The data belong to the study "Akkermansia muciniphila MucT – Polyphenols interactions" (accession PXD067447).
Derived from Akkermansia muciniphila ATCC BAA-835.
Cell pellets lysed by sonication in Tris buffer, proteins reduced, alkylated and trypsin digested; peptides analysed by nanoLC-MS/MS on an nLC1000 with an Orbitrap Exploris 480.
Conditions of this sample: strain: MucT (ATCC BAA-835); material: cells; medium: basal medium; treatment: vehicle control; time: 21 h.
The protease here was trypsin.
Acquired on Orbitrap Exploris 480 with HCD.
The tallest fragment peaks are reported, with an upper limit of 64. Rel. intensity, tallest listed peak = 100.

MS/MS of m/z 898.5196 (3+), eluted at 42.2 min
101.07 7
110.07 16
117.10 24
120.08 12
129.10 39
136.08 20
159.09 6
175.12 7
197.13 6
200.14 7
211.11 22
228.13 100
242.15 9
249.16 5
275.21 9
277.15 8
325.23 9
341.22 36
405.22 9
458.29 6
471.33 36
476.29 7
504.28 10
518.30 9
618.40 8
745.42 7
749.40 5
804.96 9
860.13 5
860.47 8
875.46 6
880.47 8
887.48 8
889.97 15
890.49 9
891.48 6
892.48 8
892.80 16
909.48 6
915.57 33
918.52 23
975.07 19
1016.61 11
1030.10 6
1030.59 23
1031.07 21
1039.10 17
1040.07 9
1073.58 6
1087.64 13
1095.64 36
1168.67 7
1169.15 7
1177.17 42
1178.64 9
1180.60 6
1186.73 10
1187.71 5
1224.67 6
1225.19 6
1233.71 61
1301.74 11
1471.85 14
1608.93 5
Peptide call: VQLYLQLGGLHGLDVATPSLFPVKK
ID confidence: secure, 99%
Modified residues: none
Molecular formula: C127H205N31O33
Calculated monoisotopic mass: 2692.5316 Da
Bonds covered: 16 of 24
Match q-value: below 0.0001
Protein's organism: Akkermansia muciniphila
Order not fixed by the main ion series: V1-Q2, G8-L10, G12-L13, P18-L20, P22-V23
Peaks accounted for:
101.07 7 Q immonium
110.07 16 H immonium
117.10 24 unknown
120.08 12 F immonium
129.10 39 y1-H2O
136.08 20 Y immonium
159.09 6 unknown
175.12 7 unknown
197.13 6 PV internal
200.14 7 a2
211.11 22 b2-NH3
228.13 100 b2
242.15 9 QL internal
249.16 5 LY-CO internal
275.21 9 y2
277.15 8 LY internal
325.23 9 PVK internal
341.22 36 b3
405.22 9 QLY internal
458.29 6 y8(2+)
471.33 36 y4
476.29 7 a4
504.28 10 b4
518.30 9 unknown
618.40 8 y5
745.42 7 b6
749.40 5 unknown
804.96 9 y15(2+)
860.13 5 unknown
860.47 8 unknown
875.46 6 unknown
880.47 8 unknown
887.48 8 unknown
889.97 15 unknown
890.49 9 unknown
891.48 6 unknown
892.48 8 unknown
892.80 16 unknown
909.48 6 unknown
915.57 33 y8
918.52 23 y18(2+)
975.07 19 y19(2+)
1016.61 11 y9
1030.10 6 y20-H2O(2+)
1030.59 23 y20-NH3(2+)
1031.07 21 unknown
1039.10 17 y20(2+)
1040.07 9 unknown
1073.58 6 unknown
1087.64 13 y10
1095.64 36 y21(2+)
1168.67 7 y22-NH3(2+)
1169.15 7 unknown
1177.17 42 y22(2+)
1178.64 9 unknown
1180.60 6 unknown
1186.73 10 y11
1187.71 5 unknown
1224.67 6 unknown
1225.19 6 y23-NH3(2+)
1233.71 61 y23(2+)
1301.74 11 y12
1471.85 14 y14
1608.93 5 y15